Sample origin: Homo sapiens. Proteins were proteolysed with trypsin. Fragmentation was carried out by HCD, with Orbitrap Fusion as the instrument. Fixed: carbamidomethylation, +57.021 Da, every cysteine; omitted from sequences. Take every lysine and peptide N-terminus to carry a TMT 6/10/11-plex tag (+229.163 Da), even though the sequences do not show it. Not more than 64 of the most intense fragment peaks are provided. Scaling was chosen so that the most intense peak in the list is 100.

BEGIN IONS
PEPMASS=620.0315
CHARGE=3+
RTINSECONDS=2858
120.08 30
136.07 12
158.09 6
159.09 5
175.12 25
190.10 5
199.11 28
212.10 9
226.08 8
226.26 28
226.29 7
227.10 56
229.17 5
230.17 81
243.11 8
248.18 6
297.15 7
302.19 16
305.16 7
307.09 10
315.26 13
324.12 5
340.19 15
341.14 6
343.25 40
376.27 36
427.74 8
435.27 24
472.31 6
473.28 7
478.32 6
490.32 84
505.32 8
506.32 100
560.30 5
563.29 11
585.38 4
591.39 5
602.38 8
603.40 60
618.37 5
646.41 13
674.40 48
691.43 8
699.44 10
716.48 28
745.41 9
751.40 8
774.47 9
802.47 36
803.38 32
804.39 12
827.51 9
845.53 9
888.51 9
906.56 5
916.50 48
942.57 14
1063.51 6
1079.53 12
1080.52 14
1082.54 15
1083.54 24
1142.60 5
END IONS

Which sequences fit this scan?
IYPAQNPELLNK
Estimated probability: 99%

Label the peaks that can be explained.
506.32 [b2] | 490.32 [y2] | 230.17 [tag ion] | 603.40 [y3] | 227.10 [int PE] | 674.40 [b4] | 916.50 [b6] | 343.25 [b1] | 376.27 [y1] | 802.47 [b5] | 716.48 [y4] | 199.11 [int PE-CO] | 340.19 [int PEL] | 942.57 [y6] | 315.26 [a1] | 646.41 [a4] | 136.07 [Y immonium] | 774.47 [a5] | 845.53 [y5] | 827.51 [y5-H2O] | 212.10 [int NP] | 888.51 [a6] | 243.11 [int QN] | 297.15 [int PAQ] | 472.31 [y2-H2O] | 478.32 [a2] | 341.14 [int NPE] | 1142.60 [b8]

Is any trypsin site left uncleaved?
Zero missed sites.